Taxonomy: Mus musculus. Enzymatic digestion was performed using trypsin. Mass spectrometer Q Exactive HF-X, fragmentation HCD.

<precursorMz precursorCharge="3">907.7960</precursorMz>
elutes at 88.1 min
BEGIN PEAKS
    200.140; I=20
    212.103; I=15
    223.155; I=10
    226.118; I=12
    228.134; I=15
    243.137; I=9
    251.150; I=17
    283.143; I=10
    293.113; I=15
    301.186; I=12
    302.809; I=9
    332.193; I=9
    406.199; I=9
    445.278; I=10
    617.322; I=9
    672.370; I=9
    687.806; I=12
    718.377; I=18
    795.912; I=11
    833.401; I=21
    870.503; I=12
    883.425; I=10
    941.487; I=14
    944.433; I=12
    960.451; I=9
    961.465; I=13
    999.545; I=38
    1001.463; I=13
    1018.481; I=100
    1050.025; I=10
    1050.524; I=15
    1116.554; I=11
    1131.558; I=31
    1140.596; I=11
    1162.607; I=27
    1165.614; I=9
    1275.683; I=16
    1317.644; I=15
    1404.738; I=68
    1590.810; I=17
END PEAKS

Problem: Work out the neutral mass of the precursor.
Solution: 2720.366 Da, obtained as 3 × (m/z − 1.00728).

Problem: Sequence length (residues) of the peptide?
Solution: The peptide is 24 residues long.

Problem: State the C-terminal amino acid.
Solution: It is lysine (K).

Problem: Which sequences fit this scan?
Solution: LRVTETGLEYLEWIGQDTGDLNAK - 99%

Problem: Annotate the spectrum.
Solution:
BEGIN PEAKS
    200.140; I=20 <y2-H2O>
    212.103; I=15 <?>
    223.155; I=10 <?>
    226.118; I=12 <?>
    228.134; I=15 <LN internal>
    243.137; I=9 <?>
    251.150; I=17 <?>
    283.143; I=10 <?>
    293.113; I=15 <EY internal>
    301.186; I=12 <?>
    302.809; I=9 <?>
    332.193; I=9 <y3>
    406.199; I=9 <LEY internal>
    445.278; I=10 <y4>
    617.322; I=9 <y6>
    672.370; I=9 <?>
    687.806; I=12 <?>
    718.377; I=18 <y7>
    795.912; I=11 <b13++>
    833.401; I=21 <y8>
    870.503; I=12 <b8>
    883.425; I=10 <?>
    941.487; I=14 <?>
    944.433; I=12 <y9-NH3>
    960.451; I=9 <?>
    961.465; I=13 <y9>
    999.545; I=38 <b9>
    1001.463; I=13 <y10-NH3>
    1018.481; I=100 <y10>
    1050.025; I=10 <?>
    1050.524; I=15 <?>
    1116.554; I=11 <?>
    1131.558; I=31 <y11>
    1140.596; I=11 <?>
    1162.607; I=27 <b10>
    1165.614; I=9 <?>
    1275.683; I=16 <b11>
    1317.644; I=15 <y12>
    1404.738; I=68 <b12>
    1590.810; I=17 <b13>
END PEAKS